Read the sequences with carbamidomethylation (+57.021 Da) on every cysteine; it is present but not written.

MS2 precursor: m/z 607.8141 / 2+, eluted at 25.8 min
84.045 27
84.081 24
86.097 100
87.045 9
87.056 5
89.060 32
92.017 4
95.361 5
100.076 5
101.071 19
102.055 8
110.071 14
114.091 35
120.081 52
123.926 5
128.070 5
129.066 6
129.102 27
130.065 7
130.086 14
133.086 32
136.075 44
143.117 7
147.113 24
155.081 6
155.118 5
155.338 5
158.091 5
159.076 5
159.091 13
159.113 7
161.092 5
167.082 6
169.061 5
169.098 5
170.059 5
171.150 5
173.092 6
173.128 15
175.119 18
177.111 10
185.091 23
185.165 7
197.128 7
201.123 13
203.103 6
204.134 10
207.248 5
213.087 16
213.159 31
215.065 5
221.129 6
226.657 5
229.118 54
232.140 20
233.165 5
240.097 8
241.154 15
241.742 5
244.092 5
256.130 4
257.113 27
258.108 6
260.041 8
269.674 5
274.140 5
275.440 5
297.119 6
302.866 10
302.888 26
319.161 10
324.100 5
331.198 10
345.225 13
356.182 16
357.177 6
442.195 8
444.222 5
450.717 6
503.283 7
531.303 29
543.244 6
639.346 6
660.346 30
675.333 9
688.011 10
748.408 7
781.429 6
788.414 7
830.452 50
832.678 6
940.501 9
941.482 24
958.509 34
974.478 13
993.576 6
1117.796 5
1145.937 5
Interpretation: (+26.02)-TEQGLEWIGR
Reliability: 0.80
Close rivals: none in contention
Interpreted peaks:
84.05	immonium E-18
86.10	immonium L/I
100.08	a1
101.07	immonium Q
102.06	immonium E
128.07	b1
158.09	y1-17
159.09	immonium W
175.12	y1
229.12	a2
232.14	y2
257.11	b2
345.23	y3
357.18	a3
442.20	b4
531.30	y4
660.35	y5
830.45	y7
940.50	y8-18
941.48	y8-17
958.51	y8

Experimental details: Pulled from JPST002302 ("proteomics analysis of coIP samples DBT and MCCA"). Source organism: Mus musculus. Sample conditions: treatment: IgG control pull-down. Proteolysis was carried out with trypsin. Instrument used: Q Exactive. Fragmentation used: HCD.